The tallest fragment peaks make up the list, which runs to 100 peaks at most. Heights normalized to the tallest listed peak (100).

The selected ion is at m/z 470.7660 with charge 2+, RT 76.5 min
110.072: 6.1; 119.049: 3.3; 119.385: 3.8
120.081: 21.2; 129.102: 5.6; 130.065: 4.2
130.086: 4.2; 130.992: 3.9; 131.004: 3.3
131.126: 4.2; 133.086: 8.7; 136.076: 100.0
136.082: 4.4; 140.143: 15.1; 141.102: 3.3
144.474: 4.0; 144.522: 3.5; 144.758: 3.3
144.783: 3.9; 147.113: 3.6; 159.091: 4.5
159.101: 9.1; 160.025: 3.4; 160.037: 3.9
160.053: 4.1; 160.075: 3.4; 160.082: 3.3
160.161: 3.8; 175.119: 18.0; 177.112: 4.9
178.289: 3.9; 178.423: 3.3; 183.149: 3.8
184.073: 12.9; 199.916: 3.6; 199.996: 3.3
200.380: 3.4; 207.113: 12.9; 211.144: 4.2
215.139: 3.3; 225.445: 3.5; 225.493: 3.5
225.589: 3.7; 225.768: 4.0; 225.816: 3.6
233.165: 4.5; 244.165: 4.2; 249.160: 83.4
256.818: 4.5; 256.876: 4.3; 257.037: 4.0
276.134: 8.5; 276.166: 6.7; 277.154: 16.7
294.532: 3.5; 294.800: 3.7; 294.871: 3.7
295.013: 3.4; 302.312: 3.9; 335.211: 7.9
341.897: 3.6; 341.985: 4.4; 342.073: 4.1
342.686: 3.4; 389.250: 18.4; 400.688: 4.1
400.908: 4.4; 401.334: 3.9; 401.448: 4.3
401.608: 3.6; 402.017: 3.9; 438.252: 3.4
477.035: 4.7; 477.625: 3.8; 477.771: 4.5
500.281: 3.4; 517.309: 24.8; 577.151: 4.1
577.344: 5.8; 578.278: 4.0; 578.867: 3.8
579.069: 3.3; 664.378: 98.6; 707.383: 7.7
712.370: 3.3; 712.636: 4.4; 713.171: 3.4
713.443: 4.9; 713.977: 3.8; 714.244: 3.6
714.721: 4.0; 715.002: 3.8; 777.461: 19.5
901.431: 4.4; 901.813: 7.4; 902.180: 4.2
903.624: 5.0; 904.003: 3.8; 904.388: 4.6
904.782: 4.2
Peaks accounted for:
y1 +R 175.119
y2 +T 276.166
y3 +L 389.250
y4 +Q 517.309
y5 +F 664.378
y6 +L 777.461
b2 +YL 277.154
y4-17 500.281
a2 249.160
LT internal 215.139
FQ internal 276.134
imm(F) 120.081
imm(Y) 136.076
Interpretation: YLFQLTR (very strong, 99%)
Modified residues: none; Theoretical neutral mass: 939.5178 Da; Precursor error: -0.4 ppm; Intensity explained: 52%; Bond coverage: 6 of 6; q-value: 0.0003; Protein match: Pattern-formation protein/guanine nucleotide exchange factor (A0A0F7SK31); Protein positions: 367-373; Measured neutral mass: 939.517 Da; Order taken from the database: none

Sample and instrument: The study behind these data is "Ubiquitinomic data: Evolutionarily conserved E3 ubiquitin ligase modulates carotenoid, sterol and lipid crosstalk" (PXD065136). Taxonomy: Phaffia rhodozyma. Sample conditions: strain: CBS 6938; material: cells; time: 12 h culture; extract: K-ε-GG ubiquitin remnant peptide enrichment. The digest was prepared with trypsin. Mass spectrometer: Q Exactive HF-X. Fragmentation method: HCD.